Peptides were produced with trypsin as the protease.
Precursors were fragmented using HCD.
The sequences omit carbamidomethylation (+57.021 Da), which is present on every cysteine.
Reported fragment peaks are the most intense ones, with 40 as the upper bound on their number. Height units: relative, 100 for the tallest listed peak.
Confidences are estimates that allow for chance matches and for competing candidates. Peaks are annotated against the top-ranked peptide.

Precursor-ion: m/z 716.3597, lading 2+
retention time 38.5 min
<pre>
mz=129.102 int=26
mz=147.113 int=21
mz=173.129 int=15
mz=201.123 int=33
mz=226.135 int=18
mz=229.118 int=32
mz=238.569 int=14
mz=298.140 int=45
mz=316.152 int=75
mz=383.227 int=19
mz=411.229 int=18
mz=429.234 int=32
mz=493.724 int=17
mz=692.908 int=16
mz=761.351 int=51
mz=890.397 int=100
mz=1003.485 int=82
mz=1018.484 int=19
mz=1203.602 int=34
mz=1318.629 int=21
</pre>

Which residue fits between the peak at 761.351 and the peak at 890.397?
A residue mass of 129.043, that of glutamate (E), matches the observed gap of 129.046.

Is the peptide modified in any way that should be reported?
No, none to report.

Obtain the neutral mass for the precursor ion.
1430.705 Da; that is (m/z − 1.00728) times 2.

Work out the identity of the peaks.
201.12 (a2) | 229.12 (b2) | 298.14 (b3-18) | 316.15 (b3) | 411.23 (b4-18) | 429.23 (b4) | 493.72 (y8-17^2+) | 761.35 (y6) | 890.40 (y7) | 1003.49 (y8) | 1203.60 (y10) | 1318.63 (y11)

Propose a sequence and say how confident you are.
IDSLLENDRQQT
Est. probability: 0.99

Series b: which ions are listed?
b2, b3 and b4.